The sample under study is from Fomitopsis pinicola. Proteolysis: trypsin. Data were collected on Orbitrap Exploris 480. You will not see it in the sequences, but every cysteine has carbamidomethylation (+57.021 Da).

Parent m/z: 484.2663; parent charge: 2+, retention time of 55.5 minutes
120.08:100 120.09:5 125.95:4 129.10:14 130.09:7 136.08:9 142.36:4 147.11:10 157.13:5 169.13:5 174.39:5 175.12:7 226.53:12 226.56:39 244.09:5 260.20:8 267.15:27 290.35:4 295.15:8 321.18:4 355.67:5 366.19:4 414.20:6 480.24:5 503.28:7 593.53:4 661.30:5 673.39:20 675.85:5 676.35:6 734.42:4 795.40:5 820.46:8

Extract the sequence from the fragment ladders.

The precursor at m/z 484.2663, charge 2+, has a neutral mass of 966.518 Da.

y ladder (C-terminus first), start = water + proton (19.018):
y1 147.11: +128.09 = K
y2 260.20: +113.09 = L/I
y4 503.28: +243.08 = a gap (could be D + Q, or E + N, in either order)
y6 673.39: +170.11 = a gap (could be A + V, or G + L/I, in either order)
y7 820.46: +147.07 = F
Remaining mass between the last y ion and MH+: 147.07 = F

b-ion ladder, read starting at the N-terminus, from a single proton (1.007):
b2 295.15: +294.14 = tentatively F + F
b3 366.19: +71.04 = A

Joining the ladders at b 366.19 and y 503.28: 99.06 = V

Partial sequence: FFAV[243.08 Da]LK. Leu and Ile weigh the same, so both are written L.

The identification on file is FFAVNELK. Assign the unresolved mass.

NE accounts for the 243.08 gap (calc. 243.086).
Whole peptide: calculated 966.517 Da, measured 966.518.

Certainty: confident, 99%
Explained peaks:
- 147.11: y1
- 260.20: y2
- 503.28: y4
- 673.39: y6
- 820.46: y7
- 295.15: b2
- 366.19: b3
- 129.10: y1-H2O
- 130.09: y1-NH3
- 267.15: a2
- 244.09: int(NE)
- 414.20: int(AVNE)
- 120.08: imm(F)